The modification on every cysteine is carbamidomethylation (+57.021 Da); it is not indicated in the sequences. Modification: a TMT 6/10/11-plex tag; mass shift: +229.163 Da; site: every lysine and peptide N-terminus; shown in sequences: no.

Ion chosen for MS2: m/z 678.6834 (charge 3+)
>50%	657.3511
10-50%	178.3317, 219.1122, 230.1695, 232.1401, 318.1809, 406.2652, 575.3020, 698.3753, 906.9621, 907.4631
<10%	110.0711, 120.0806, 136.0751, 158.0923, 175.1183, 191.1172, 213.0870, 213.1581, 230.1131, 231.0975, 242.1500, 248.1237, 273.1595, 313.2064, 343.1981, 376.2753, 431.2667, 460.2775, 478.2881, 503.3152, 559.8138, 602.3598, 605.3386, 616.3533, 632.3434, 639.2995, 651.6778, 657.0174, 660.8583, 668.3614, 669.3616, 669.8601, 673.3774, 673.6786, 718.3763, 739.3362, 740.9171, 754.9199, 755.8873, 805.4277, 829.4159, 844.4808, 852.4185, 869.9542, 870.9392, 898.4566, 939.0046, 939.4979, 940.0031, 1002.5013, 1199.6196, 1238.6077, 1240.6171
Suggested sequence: M[+15.9949]FN[+0.9840]GEKINYTEGR
Assignment confidence: high
Close rivals: none
PTMs: oxidation on M1 and deamidation on N3
Calculated monoisotopic mass: 2033.0294 Da
Bonds covered: 9 of 12
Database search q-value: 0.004
Source protein: Glucose-6-phosphate isomerase (GPI, P06744)
Precursor neutral mass: 2033.028 Da
Residues the ladder does not order: N8-E11
Explained peaks: 120.0806 is imm(F), 136.0751 is imm(Y), 158.0923 is y1-NH3, 175.1183 is y1, 230.1695 is intact tag, 232.1401 is y2, 460.2775 is b2-CH4SO, 575.3020 is b3-CH4SO, 605.3386 is y8²⁺, 639.2995 is b3, 657.3511 is precursor-CH4SO³⁺, 660.8583 is y9-H2O²⁺, 669.8601 is y9²⁺, 698.3753 is y10²⁺, 739.3362 is y6, 755.8873 is y11²⁺, 829.4159 is y12²⁺, 852.4185 is y7

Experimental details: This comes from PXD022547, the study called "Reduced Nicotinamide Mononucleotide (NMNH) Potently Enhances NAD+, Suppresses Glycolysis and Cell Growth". The material is from Homo sapiens. Protein digestion was performed with trypsin. The instrument was Orbitrap Fusion Lumos, and the fragmentation method was HCD.